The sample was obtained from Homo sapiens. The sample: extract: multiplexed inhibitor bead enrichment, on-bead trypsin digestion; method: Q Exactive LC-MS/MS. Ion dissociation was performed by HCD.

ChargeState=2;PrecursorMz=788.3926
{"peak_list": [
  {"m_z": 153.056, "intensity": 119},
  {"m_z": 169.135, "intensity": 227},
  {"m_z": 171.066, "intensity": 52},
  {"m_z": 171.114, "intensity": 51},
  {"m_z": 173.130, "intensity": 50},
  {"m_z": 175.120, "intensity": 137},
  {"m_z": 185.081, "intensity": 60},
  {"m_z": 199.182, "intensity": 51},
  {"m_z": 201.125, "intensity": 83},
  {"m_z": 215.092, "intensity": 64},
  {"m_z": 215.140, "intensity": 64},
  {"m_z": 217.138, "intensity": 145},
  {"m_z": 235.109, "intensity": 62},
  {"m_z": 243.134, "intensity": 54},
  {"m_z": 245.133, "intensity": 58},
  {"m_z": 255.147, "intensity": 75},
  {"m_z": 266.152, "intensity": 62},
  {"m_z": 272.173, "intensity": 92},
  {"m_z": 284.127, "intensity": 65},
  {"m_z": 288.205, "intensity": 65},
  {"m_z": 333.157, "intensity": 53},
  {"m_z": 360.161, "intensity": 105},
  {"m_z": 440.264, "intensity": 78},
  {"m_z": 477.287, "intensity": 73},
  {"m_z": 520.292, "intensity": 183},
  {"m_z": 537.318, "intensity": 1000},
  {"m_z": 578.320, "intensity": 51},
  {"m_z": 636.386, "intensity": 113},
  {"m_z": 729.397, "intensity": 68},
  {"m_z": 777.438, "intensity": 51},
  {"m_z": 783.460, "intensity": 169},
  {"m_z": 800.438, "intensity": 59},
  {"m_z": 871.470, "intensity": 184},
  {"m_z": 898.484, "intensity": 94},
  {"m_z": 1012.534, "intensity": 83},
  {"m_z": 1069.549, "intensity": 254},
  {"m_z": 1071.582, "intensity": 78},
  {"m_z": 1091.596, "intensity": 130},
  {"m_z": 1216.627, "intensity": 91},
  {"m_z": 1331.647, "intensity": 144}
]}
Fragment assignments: 175.12 y1 +R | 272.17 y2 +P | 440.26 y4 +PA | 537.32 y5 +P | 636.39 y6 +V | 783.46 y7 +F | 898.48 y8 +D | 1012.53 y9 +N | 1069.55 y10 +G | 1216.63 y11 +F | 1331.65 y12 +D | 245.13 b2 +LM | 360.16 b3 +D | 255.15 y2-NH3 | 520.29 y5-NH3 | 217.14 a2 | 266.15 int(PPA)
Ranking:
1. LMDFGNDFVPPAPR - firm, 99%
Modifications: none | Precursor mass error: +9.8 ppm | Share of listed intensity explained: 61% | Protein: Reticulon-4 (RTN4, Q9NQC3) | Protein positions: 78-91 | Protein's organism: Homo sapiens | Precursor neutral mass: 1574.771 Da | Residues whose order the peaks leave open: L1-M2, P11-A12